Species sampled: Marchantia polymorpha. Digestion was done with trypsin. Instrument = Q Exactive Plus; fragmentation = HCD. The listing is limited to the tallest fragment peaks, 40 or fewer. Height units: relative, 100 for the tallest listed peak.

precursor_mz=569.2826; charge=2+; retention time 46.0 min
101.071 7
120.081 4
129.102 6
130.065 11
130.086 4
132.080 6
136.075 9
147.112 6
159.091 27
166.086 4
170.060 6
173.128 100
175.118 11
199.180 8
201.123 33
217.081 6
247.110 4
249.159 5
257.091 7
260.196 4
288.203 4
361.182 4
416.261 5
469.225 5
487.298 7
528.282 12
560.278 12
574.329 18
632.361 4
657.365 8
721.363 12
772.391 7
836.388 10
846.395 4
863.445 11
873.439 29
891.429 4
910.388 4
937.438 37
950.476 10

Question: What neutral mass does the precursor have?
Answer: M = (m/z − 1.00728) × 2 = 1136.551 Da.

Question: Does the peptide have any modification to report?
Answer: Yes, it bears oxidation on M5.

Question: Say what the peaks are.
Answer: {"101.07": "imm. Q", "173.13": "a2", "175.12": "y1", "201.12": "b2", "217.08": "internal TD", "288.20": "y2", "361.18": "y6 2+", "416.26": "y3", "469.23": "y8 2+", "487.30": "y4", "560.28": "precursor-H2O 2+", "574.33": "y5", "657.37": "y6-CH4SO", "721.36": "y6", "772.39": "y7-CH4SO", "836.39": "y7", "873.44": "y8-CH4SO", "937.44": "y8"}

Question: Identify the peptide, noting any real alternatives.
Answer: TVTDM[Oxidation]SAQLR
Estimated confidence: 99%
Could also be: none

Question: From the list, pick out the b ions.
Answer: b2.

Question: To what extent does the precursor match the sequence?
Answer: Theory gives m/z 569.2821; the error is then +0.9 ppm.

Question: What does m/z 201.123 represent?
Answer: m/z 201.123 is due to b2, that is, the first 2 residues (TV), charge 1+.